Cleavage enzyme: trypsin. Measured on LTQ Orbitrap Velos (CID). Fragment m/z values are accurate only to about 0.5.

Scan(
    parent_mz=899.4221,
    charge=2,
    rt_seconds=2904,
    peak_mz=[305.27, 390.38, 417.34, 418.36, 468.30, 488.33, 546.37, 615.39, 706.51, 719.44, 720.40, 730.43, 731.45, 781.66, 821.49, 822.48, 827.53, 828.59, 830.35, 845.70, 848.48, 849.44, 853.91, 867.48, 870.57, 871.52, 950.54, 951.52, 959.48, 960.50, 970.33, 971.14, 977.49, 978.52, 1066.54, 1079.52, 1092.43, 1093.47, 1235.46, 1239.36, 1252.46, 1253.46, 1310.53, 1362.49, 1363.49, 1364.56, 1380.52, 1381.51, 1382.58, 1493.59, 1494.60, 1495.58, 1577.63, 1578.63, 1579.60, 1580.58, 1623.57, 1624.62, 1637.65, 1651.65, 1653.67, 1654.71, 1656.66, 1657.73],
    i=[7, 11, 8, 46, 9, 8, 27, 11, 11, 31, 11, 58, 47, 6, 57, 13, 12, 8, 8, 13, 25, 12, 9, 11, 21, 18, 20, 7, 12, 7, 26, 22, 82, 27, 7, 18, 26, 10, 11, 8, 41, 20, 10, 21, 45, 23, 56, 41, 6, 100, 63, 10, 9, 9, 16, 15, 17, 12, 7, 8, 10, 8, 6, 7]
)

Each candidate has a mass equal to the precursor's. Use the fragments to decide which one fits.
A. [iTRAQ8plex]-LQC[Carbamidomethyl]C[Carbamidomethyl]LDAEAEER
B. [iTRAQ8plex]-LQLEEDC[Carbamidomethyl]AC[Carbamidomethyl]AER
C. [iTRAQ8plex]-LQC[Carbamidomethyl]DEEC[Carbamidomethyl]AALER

C.

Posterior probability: 99%
What each peak is: 417.34 -> y3 +LER, 488.33 -> y4 +A, 719.44 -> y6 +C[Carbamidomethyl]A, 848.48 -> y7 +E, 977.49 -> y8 +E, 1092.43 -> y9 +D, 1252.46 -> y10 +C[Carbamidomethyl], 1380.52 -> y11 +Q, 418.36 -> b1 +[iTRAQ8plex]-L, 546.37 -> b2 +Q, 706.51 -> b3 +C[Carbamidomethyl], 821.49 -> b4 +D, 950.54 -> b5 +E, 1079.52 -> b6 +E, 1239.36 -> b7 +C[Carbamidomethyl], 1310.53 -> b8 +A, 1623.57 -> b11 +ALE, 830.35 -> y7-H2O, 959.48 -> y8-H2O, 1235.46 -> y10-NH3, 1362.49 -> y11-H2O, 390.38 -> a1, 1363.49 -> b9-H2O or y11-NH3, 720.40 -> y6 M+1, 822.48 -> b4 M+1, 849.44 -> y7 M+1, 951.52 -> b5 M+1, 978.52 -> y8 M+1, 1093.47 -> y9 M+1, 1253.46 -> y10 M+1, 1381.51 -> y11 M+1, 1624.62 -> b11 M+1